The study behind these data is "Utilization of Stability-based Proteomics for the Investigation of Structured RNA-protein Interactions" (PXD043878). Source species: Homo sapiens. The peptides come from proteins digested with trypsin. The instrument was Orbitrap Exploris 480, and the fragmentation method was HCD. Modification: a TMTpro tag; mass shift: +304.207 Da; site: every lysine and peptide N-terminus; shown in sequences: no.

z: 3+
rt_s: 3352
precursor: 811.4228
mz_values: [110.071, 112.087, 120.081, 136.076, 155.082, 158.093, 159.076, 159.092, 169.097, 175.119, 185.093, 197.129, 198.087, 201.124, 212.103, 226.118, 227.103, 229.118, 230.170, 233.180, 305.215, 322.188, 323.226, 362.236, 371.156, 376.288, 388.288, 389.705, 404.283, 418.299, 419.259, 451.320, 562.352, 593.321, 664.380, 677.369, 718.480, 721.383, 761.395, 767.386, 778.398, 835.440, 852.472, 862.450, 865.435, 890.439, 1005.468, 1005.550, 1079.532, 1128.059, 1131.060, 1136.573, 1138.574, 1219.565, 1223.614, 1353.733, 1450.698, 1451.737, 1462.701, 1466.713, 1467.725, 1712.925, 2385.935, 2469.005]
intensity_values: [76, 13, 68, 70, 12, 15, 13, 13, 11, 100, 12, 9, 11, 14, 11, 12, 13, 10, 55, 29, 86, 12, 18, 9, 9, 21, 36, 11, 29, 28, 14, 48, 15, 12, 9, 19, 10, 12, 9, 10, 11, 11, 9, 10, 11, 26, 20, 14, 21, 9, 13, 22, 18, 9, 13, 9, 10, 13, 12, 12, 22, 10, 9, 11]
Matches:
* NSSQGSVDLSMGLSSFISRR: 0.90
Modifications: only the fixed ones
Monoisotopic mass: 2431.2450 Da
Precursor error: +0.6 ppm
Share of listed intensity explained: 37%
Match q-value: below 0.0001
Observed mass: 2431.247 Da
Order taken from the database: V7-D8, L9-G12, S14-R19
Identified fragments: immonium R-NH3 (112.09), immonium F (120.08), y1-NH3+ (158.09), y1+ (175.12), tag ion (305.22), b1+ (419.26), b3+ (593.32), y12++ (677.37), b4+ (721.38), b5+ (778.40), y7-NH3+ (835.44), y7+ (852.47), b6+ (865.44), y9-NH3+ (1005.55), b8+ (1079.53), y11-NH3+ (1223.61), y12+ (1353.73), b12-NH3+ (1450.70), y13-NH3+ (1451.74), b12+ (1467.73)